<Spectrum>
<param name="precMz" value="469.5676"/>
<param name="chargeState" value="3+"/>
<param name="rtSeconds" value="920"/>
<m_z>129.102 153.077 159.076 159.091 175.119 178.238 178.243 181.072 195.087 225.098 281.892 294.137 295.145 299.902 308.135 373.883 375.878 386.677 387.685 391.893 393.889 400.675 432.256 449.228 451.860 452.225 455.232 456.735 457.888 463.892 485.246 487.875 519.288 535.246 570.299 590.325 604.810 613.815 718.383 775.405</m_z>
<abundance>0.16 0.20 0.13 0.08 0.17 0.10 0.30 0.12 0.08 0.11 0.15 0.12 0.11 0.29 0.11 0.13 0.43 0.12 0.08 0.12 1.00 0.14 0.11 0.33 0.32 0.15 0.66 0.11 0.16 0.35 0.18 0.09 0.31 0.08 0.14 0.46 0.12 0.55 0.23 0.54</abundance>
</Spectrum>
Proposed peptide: [Carbamyl]-HSGIGHGQASSAVR (confidence 0.85)
Formula: C56H91N23O20
Monoisotopic mass: 1405.6811 Da
Error: -0.1 ppm
Matched intensity: 43%
Bonds covered: 10 of 13
Protein match: Filaggrin (FLG, P20930)
Species: Homo sapiens
Neutral mass: 1405.681 Da
Order not fixed by the main ion series: G3-I4, S11-V13
Labelled peaks: a(1) (153.077); int AS (159.076); y(1) (175.119); b(1) (181.072); int GH (195.087); b(8)-NH3++ (400.675); y(4) (432.256); y(9)++ (456.735); p-NH3+++ (463.892); y(10)++ (485.246); y(5) (519.288); y(12)++ (570.299); y(6) (590.325); y(13)-H2O++ (604.810); y(13)++ (613.815); y(7) (718.383); y(8) (775.405)

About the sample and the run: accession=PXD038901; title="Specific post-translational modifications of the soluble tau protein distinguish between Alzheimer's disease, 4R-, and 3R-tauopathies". Sample from Homo sapiens. Conditions of this sample: material: post mortem brain cortex. Digestion protease: trypsin. For these measurements the instrument was Orbitrap Fusion Lumos and fragmentation was done by HCD.